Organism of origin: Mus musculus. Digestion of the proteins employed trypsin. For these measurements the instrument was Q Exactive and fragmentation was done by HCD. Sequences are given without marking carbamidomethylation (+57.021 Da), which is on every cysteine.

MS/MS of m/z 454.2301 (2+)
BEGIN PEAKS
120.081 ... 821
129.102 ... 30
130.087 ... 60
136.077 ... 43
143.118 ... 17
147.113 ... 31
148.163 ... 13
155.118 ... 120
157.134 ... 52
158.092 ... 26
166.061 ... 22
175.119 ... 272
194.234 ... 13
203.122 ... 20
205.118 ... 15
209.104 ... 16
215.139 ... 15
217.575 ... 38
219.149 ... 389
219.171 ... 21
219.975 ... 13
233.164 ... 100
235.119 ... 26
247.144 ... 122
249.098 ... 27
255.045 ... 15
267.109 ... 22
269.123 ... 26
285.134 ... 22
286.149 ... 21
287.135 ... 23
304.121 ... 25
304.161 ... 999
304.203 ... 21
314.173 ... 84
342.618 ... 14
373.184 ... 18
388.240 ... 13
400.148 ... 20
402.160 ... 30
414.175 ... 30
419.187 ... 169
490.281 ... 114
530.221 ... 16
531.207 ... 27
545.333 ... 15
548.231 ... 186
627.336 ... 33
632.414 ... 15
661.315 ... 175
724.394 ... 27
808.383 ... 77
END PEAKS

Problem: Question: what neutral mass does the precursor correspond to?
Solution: 906.446 Da, obtained as 2 × (m/z − 1.00728).

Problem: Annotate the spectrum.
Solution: y(2) = 304.161; F immonium = 120.081; a(2) = 219.149; y(1) = 175.119; y(4) = 548.231; y(5) = 661.315; y(3) = 419.187; b(2) = 247.144; y(6) = 808.383; y(3)-NH3 = 402.160; y(4)-NH3 = 531.207; y(1)-NH3 = 158.092; y(2)-NH3 = 287.135; y(2)-H2O = 286.149; y(4)-H2O = 530.221

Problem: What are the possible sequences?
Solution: VFIEN[+0.9840]ER
Certainty: confident
Close rivals: -

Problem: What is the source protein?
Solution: Mucin-2 (Fcgbpl1, E9PVG8), residues 489 to 495.

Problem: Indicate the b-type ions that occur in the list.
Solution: b2.